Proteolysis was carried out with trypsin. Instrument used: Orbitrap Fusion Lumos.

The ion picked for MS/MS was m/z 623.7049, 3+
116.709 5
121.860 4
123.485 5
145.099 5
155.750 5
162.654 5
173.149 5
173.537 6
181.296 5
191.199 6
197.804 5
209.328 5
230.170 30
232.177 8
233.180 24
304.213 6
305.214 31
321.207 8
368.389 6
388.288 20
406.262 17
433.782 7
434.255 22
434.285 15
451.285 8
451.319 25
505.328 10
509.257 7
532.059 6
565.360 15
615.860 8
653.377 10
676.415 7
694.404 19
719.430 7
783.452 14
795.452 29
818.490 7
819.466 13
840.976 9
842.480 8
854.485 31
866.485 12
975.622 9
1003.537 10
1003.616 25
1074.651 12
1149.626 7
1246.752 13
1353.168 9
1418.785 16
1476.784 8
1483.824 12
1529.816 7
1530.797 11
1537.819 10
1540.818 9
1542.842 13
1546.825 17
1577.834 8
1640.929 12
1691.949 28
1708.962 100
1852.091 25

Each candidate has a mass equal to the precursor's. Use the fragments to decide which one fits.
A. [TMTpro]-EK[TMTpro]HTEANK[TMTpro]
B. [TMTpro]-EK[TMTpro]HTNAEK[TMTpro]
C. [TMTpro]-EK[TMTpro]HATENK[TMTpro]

[TMTpro]-EK[TMTpro]HATENK[TMTpro], labeled C. Match counts for b and y ions: 8 for A, 7 for B and 10 for C.

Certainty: firm
What each peak is:
305.21: cleaved tag
406.26: a1
433.78: b2 2+
434.26: b1
451.32: y1
565.36: y2
694.40: y3
795.45: y4
866.49: y5
975.62: a3
1003.62: b3
1074.65: b4
1418.79: b7